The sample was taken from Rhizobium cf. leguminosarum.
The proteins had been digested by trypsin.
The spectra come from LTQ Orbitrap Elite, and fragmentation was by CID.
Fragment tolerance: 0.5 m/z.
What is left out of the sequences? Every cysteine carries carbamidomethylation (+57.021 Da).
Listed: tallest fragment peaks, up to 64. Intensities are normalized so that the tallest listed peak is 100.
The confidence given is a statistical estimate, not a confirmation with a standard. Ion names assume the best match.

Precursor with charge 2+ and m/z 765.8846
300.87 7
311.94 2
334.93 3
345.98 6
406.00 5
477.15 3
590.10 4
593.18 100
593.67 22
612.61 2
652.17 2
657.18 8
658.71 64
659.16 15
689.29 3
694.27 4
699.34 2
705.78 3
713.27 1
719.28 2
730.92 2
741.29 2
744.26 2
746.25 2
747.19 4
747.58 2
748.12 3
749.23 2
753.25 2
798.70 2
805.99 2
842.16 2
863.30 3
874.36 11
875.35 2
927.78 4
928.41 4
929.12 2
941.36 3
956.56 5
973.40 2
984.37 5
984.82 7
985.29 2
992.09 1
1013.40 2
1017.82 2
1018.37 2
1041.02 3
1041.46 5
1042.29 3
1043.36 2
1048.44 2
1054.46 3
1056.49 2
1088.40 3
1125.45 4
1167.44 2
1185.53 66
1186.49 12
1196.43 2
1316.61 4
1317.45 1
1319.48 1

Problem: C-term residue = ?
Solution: K, lysine.

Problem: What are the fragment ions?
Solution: 334.93 -> y3 | 345.98 -> b3 | 406.00 -> y4 | 477.15 -> y5 | 590.10 -> y6 | 593.18 -> y12(2+) | 657.18 -> b6 | 658.71 -> y13(2+) | 689.29 -> y7 | 753.25 -> b7-H2O | 874.36 -> y9 | 875.35 -> y9 13C | 941.36 -> b9 | 1054.46 -> b10 | 1088.40 -> y11 | 1125.45 -> b11 | 1185.53 -> y12 | 1186.49 -> y12 13C | 1196.43 -> b12 | 1316.61 -> y13 | 1317.45 -> y13 13C

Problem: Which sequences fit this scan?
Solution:
1) DVMPDVNAVLAAMGK - 0.99

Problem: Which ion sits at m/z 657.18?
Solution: m/z 657.18 represents b6, namely the first 6 residues (DVMPDV), charge 1+.

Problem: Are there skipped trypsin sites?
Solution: None.

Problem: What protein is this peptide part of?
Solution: Glucose-6-phosphate isomerase (pgi, B5ZNS9, Rhizobium leguminosarum), residues 107 to 121 (other genes whose proteins hold it: 1).

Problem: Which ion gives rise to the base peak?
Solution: That's y12(2+) at m/z 593.18, in other words the last 12 residues (PDVNAVLAAMGK), charge 2+.